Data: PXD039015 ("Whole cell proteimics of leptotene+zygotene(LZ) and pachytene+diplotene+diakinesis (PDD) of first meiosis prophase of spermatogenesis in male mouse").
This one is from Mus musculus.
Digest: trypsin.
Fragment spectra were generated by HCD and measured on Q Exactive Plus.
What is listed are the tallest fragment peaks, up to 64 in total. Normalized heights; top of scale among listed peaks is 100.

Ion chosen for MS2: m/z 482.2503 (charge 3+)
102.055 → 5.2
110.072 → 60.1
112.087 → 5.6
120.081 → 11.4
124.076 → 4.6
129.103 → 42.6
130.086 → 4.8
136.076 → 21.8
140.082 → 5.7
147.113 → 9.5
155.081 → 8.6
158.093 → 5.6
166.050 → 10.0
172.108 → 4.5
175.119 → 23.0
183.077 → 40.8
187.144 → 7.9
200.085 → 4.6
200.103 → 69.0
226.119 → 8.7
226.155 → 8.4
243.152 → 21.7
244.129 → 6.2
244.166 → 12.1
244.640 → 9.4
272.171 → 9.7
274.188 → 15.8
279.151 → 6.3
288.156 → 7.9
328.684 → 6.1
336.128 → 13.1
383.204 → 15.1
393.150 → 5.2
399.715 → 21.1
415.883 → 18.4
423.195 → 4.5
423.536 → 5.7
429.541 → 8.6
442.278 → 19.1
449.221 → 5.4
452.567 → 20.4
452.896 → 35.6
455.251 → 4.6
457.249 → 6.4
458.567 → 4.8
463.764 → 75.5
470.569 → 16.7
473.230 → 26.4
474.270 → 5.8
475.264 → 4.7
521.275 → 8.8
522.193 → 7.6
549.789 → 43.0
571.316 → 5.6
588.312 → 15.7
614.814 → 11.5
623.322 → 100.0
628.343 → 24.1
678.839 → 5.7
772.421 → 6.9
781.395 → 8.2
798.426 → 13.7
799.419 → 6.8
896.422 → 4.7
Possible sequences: {"AQFGDKPSEGRPR": 0.99}
Modified residues: none; Intensity explained: 51%; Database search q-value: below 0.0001; From protein: DNA-directed RNA polymerases I, II, and III subunit RPABC1 (Polr2e, Q80UW8); Taxon: Mus musculus; Order not fixed by the main ion series: P7-E9, G10-R11
Annotated peaks: 623.322 y11++; 463.764 y8++; 200.103 b2; 549.789 y10++; 183.077 b2-NH3; 175.119 y1; 243.152 y4++; 399.715 y7++; 415.883 y11+++; 798.426 y7; 614.814 y11-NH3++; 120.081 imm F; 272.171 y2; 521.275 y9++; 226.155 internal-KP; 781.395 y7-NH3; 244.129 internal-DK; 678.839 y12-NH3++; 112.087 imm R-NH3; 158.093 y1-NH3; 102.055 imm E; 458.567 y12+++; 455.251 y8-NH3++; 172.108 a2